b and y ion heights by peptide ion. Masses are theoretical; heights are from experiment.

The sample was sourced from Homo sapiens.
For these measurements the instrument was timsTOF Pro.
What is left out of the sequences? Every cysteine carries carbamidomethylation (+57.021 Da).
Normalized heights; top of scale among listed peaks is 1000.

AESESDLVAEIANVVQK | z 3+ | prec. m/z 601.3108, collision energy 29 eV
374.240=558 y_3
504.194=582 b_5
587.351=1000 y_5
658.388=721 y_6
732.305=244 b_7

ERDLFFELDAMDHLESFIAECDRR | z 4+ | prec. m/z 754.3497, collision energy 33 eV
514.262=287 b_4
577.275=1000 y_9^2+
583.280=866 b_9^2+
661.330=591 b_5
698.338=549 y_11^2+
766.867=427 y_12^2+
808.399=354 b_6
824.381=683 y_13^2+
889.901=335 y_14^2+
925.420=329 y_15^2+
931.425=549 b_15^2+
937.441=408 b_7
982.933=55 y_16^2+
1165.552=390 b_9

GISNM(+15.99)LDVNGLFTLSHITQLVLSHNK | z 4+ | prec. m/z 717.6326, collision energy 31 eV
261.156=850 y_2
372.188=497 b_4
398.215=173 y_3
469.775=959 y_8^2+
485.247=330 y_4
519.223=642 b_5
598.331=595 y_5
632.307=682 b_6
688.886=509 y_12^2+
697.399=1000 y_6
745.428=740 y_13^2+
747.334=318 b_7
795.952=480 y_14^2+
810.483=301 y_7
846.403=69 b_8
869.486=462 y_15^2+
954.539=515 y_17^2+
960.445=595 b_9
965.491=289 b_18^2+
1011.560=376 y_18^2+
1017.467=231 b_10
1039.589=324 y_9
1061.094=474 y_19^2+
1118.608=515 y_20^2+
1130.551=243 b_11
1152.674=52 y_10

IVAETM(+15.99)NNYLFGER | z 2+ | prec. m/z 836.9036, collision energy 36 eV
284.197=779 b_3
361.183=680 y_3
413.239=1000 b_4
508.251=315 y_4
514.287=481 b_5
621.336=652 y_5
661.323=321 b_6
775.365=680 b_7
784.399=221 y_6
889.408=365 b_8
898.442=359 y_7
1052.472=475 b_9
1159.520=243 y_9
1260.568=204 y_10
1460.647=204 y_12

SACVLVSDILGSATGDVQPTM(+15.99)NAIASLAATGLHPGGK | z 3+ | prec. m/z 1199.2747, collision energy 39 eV
495.267=669 y_5
554.809=771 y_12^2+
590.328=559 y_13^2+
630.328=568 b_6
717.360=746 b_7
832.387=246 b_8
911.978=1000 y_19^2+
945.471=619 b_9
976.007=203 y_20^2+
1058.555=576 b_10
1115.577=466 b_11
1483.748=720 y_31^2+

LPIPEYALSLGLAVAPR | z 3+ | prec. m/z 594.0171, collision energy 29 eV
272.172=420 y_2
324.228=367 b_3
343.209=371 y_3
442.272=1000 y_9^2+
442.277=572 y_4
498.814=378 y_10^2+
513.314=431 y_5
626.398=254 y_6
683.420=389 y_7
713.387=184 b_6
728.912=491 y_14^2+
784.424=247 b_7
785.454=392 y_15^2+
796.504=88 y_8
883.536=254 y_9
897.508=258 b_8
984.540=156 b_9
1097.624=177 b_10

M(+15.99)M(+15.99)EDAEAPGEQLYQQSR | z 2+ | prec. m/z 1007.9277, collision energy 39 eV
518.268=891 y_4
539.148=99 b_4
610.185=634 b_5
681.331=475 y_5
739.227=1000 b_6
810.264=544 b_7
1205.591=475 y_10